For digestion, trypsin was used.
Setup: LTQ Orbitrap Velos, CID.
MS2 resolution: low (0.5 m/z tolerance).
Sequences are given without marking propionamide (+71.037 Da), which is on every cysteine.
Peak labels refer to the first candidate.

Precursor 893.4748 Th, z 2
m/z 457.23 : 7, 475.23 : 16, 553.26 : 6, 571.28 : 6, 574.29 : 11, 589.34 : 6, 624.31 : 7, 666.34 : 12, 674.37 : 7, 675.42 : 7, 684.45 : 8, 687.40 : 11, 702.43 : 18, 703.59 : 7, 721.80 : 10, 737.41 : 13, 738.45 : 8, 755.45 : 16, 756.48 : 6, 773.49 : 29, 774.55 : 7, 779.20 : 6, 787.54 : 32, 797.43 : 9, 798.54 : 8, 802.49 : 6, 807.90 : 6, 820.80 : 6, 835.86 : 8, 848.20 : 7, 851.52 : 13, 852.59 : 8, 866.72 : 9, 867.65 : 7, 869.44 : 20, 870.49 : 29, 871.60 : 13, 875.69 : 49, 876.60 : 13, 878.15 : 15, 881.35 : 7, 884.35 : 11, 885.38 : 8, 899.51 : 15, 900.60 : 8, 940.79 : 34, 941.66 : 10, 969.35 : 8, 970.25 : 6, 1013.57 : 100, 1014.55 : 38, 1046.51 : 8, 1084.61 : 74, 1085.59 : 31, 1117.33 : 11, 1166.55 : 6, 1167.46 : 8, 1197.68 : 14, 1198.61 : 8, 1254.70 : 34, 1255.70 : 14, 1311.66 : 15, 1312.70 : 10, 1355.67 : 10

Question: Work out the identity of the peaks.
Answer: 475.23 [y4]; 574.29 [y5]; 687.40 [y6]; 802.49 [y7]; 899.51 [y8]; 1013.57 [y9]; 1084.61 [y10]; 1197.68 [y11]; 1254.70 [y12]; 1355.67 [y13]; 787.54 [y15++]; 589.34 [b6]; 702.43 [b7]; 773.49 [b8]; 1311.66 [b13]; 457.23 [y4-H2O]; 571.28 [b6-H2O]; 684.45 [b7-H2O]; 755.45 [b8-H2O]; 869.44 [b9-H2O]; 870.49 [b9-NH3]; 674.37 [a7]; 884.35 [precursor-H2O++]; 703.59 [b7 isotope]; 756.48 [b8-H2O isotope]; 774.55 [b8 isotope]; 871.60 [b9-NH3 isotope]; 900.60 [y8 isotope]; 1014.55 [y9 isotope]; 1085.59 [y10 isotope]; 1198.61 [y11 isotope]; 1255.70 [y12 isotope]; 1312.70 [b13 isotope]

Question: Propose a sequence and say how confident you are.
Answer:
1. VIMSTGLANPDLVEQAK	99%

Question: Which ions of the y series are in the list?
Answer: y4, y5, y6, y7, y8, y9, y10, y11, y12, y13 and y15.

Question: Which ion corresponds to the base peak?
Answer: What appears at m/z 1013.57 is y9, namely the last 9 residues (NPDLVEQAK), charge 1+.

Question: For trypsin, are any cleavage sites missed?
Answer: None present.

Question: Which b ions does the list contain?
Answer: b6, b7, b8 and b13.